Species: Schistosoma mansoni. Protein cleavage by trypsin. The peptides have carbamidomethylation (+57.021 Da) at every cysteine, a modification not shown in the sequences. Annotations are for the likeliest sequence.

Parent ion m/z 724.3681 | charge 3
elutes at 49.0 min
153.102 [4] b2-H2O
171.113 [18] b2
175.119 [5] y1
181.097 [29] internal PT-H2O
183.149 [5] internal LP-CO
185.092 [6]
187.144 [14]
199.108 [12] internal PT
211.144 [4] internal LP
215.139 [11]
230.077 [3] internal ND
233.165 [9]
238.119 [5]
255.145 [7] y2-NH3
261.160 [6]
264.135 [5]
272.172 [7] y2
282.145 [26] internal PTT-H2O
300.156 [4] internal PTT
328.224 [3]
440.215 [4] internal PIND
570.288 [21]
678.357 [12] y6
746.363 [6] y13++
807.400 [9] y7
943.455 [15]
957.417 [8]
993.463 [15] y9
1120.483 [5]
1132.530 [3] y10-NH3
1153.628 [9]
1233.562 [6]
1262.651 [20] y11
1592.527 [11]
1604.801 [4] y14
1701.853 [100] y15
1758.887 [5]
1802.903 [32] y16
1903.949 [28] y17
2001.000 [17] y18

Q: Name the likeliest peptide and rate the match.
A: GLPTTPINDLRGEEAATYPR
Confidence: 90%
Also possible: none

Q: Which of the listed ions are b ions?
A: b2.

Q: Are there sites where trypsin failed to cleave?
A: After R11; 1 in total.